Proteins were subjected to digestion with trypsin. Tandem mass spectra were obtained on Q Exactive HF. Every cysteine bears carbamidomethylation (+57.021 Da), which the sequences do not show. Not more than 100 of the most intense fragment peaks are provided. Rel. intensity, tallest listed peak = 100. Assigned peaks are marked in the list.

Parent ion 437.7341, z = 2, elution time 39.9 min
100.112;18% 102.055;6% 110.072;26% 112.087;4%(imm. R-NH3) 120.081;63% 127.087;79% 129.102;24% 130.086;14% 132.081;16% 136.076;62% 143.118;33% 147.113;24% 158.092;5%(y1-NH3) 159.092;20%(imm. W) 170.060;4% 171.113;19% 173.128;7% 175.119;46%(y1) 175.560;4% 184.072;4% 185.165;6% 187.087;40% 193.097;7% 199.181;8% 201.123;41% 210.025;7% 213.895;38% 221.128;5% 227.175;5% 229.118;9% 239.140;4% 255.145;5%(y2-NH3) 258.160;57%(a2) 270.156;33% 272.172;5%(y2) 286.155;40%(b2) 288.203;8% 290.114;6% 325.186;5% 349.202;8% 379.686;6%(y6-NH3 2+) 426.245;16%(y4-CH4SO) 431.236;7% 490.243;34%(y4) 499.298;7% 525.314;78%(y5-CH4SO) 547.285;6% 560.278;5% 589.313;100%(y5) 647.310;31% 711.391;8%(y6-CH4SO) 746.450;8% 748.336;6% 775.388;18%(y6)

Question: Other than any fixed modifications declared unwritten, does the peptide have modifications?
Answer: Yes, the peptide has oxidation on M5.

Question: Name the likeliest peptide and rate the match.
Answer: VWVAM[Oxidation]PR (near certain, 99%)

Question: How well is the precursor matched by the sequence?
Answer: Error +0.6 ppm vs. calculated m/z 437.7338.

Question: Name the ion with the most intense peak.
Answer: The peak at m/z 589.313 belongs to y5, i.e. the last 5 residues (VAMPR), charge 1+.

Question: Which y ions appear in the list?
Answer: y1, y2, y4, y5 and y6.

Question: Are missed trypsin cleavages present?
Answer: No.